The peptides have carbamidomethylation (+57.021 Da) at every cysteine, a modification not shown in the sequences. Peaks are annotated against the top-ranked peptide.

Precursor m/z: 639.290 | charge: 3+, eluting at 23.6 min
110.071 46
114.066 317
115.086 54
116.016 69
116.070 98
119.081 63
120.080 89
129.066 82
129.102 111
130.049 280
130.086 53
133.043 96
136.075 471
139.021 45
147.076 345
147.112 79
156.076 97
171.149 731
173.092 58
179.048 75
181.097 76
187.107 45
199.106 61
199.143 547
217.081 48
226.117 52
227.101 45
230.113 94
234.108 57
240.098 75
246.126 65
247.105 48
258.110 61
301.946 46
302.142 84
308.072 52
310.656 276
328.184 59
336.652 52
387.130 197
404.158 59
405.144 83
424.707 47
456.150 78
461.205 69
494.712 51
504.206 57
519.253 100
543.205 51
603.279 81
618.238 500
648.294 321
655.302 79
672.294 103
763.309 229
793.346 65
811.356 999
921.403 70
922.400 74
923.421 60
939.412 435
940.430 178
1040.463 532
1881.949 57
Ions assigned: {"y1-H2O": 129.07, "y1-NH3": 130.05, "imm(C(cam))": 133.04, "imm(Y)": 136.08, "y1": 147.08, "a2": 171.15, "b2": 199.14, "y2-NH3": 217.08, "int(TQ)": 230.11, "y2": 234.11, "int(EQ-H2O)": 240.10, "int(EQ)": 258.11, "int(M[Oxidation]C)": 308.07, "b3": 328.18, "int(EQM[Oxidation]-H2O)": 387.13, "int(EQM[Oxidation])": 405.14, "y7-H2O^2+": 461.21, "y4": 519.25, "b5": 603.28, "y5": 648.29, "b6": 763.31, "y6-H2O": 793.35, "y6": 811.36, "y7-H2O": 921.40, "y7-H2O iso1": 922.40, "y7": 939.41, "y8": 1040.46}
Putative peptide: VVEQM[Oxidation]CITQYERESQ
Match confidence: 99%
Other contenders: none in contention
Modified residues: oxidation on M5 | Elemental formula: C78H126N22O30S2 | From protein: Major prion protein (PRNP, P04156) | Measured neutral mass: 1914.848 Da

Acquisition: Biological source: Homo sapiens. The sample: material: urine; clinical group: healthy; extract: protein fraction (ultrafiltration retentate, digested); fraction: fraction 3-5; method: LC-MS/MS, Q Exactive. The spectra were recorded with HCD fragmentation.